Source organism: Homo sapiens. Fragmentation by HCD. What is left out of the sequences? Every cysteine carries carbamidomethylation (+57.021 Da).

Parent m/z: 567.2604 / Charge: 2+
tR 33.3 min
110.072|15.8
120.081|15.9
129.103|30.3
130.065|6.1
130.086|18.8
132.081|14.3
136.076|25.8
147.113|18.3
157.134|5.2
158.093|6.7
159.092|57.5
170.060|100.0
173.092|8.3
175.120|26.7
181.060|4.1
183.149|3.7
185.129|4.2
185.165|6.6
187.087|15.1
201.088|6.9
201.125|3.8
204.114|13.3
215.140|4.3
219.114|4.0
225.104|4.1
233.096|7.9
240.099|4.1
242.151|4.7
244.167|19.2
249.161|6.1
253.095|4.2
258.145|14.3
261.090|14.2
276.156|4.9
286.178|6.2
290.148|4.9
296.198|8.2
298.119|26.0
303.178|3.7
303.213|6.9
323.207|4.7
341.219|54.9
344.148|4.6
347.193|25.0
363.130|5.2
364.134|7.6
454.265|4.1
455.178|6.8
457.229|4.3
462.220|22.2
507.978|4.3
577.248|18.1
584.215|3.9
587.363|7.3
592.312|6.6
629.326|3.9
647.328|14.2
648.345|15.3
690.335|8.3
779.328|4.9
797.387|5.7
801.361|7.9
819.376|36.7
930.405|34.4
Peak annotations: 147.113 y1 | 276.156 y2 | 347.193 y3 | 462.220 y4 | 577.248 y5 | 690.335 y6 | 819.376 y7 | 129.103 y1-H2O | 130.086 y1-NH3 | 258.145 y2-H2O | 801.361 y7-H2O | 930.405 y8-NH3 | 298.119 b2-NH3 | 344.148 LDD internal | 159.092 W immonium
Potential peptides:
1) WQELDDAEK (0.99)
Mods: none; Mass error: +2.3 ppm; Explained intensity: 38%; Bond coverage: 7 of 8; From protein: 26S proteasome non-ATPase regulatory subunit 2 (PSMD2, Q13200); Protein's organism: Homo sapiens; Observed mass: 1132.506 Da; Residues the ladder does not order: W1-Q2